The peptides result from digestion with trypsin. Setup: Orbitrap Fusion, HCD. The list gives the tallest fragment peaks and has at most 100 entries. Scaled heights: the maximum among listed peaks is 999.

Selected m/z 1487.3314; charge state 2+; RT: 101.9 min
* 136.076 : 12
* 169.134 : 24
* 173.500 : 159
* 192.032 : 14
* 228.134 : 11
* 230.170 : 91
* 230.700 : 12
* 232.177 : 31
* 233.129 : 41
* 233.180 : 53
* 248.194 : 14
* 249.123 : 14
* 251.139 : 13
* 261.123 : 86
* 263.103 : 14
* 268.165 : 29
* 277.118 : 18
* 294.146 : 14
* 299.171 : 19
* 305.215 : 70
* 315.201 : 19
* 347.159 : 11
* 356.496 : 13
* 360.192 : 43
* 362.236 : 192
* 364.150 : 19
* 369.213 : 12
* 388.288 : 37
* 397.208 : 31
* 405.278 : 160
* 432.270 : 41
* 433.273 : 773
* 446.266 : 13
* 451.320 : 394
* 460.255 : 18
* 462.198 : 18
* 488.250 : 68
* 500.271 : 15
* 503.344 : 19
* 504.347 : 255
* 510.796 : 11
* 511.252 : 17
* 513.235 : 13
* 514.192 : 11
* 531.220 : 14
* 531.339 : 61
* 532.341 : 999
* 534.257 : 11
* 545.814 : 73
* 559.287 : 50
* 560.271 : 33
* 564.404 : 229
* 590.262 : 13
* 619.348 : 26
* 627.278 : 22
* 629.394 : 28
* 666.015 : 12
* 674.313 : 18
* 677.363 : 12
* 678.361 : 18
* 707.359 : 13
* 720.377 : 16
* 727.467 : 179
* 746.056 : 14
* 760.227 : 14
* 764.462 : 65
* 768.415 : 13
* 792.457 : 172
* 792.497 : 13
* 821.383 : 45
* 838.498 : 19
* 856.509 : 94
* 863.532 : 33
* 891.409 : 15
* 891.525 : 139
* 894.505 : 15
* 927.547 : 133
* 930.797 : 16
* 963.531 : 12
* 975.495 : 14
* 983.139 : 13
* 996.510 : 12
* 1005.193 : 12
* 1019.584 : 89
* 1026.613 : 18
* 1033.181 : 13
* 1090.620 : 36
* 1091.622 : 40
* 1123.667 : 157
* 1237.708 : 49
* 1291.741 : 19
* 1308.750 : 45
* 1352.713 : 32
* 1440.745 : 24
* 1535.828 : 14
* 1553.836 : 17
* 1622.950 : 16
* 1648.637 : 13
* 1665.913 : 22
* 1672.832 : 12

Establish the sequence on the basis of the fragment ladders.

From precursor m/z 1487.3314 and charge 2+, the neutral mass comes to 2972.648 Da.

y series, C-terminal residue first, counted from water plus a proton (19.018):
y1 451.320: +432.302 = K(+304.21)
y2 564.404: +113.084 = L/I
y3 727.467: +163.063 = Y
y4 856.509: +129.042 = E
y5 927.547: +71.038 = A
y6 1026.613: +99.066 = V
y7 1123.667: +97.054 = P
y9 1308.750: +185.083 = a gap that fits A + N, or G + Q (order open)
From the last y ion up to MH+: 1664.91 = an unread stretch

For the b series, read from the N-terminus and start from a proton (1.007):
b1 362.236: +361.229 = G with the terminal +304.21
b2 433.273: +71.037 = A
b3 532.341: +99.068 = V
b4 629.394: +97.053 = P
b5 792.457: +163.063 = Y
b6 891.525: +99.068 = V
b7 1019.584: +128.059 = Q
b8 1090.620: +71.036 = A
b10 1352.713: +262.093 = a gap that fits D + F, or M + M (order open)
b ion 1665.913: +313.200 = an unread stretch

Result: [TMTpro]-GAVPYVQA<262.093><313.200><185.083>PVAEYLK[TMTpro], incomplete where a mass is shown. L stands for leucine or isoleucine, which have the same mass.

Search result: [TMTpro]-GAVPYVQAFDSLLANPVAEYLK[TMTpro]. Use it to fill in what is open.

- FD: calculated 262.095, observed 262.093
- SLL: calculated 313.200, observed 313.200
- AN: calculated 185.080, observed 185.083
Calculated mass 2972.651 Da; observed 2972.648 Da.

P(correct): 0.99
Peaks accounted for:
b3: 532.341
b2: 433.273
y1: 451.320
a3: 504.347
y2: 564.404
b1: 362.236
y3: 727.467
b5: 792.457
a2: 405.278
y7: 1123.667
b6: 891.525
y5: 927.547
y4: 856.509
b7: 1019.584
internal PY: 261.123
whole tag: 305.215
internal PYVQ: 488.250
a5: 764.462
internal PYVQA: 559.287
y9: 1308.750
internal VPY: 360.192
internal PY-CO: 233.129
b8 13C: 1091.622
b8: 1090.620
a6: 863.532
internal PVAEY: 560.271
b10: 1352.713
internal PVAE: 397.208
internal AVP: 268.165
b4: 629.394
b13: 1665.913
y4-H2O: 838.498
internal VQA: 299.171
internal AEY: 364.150
y6: 1026.613
internal QAFD: 462.198
internal FD: 263.103
Imm-Y: 136.076
internal VQ: 228.134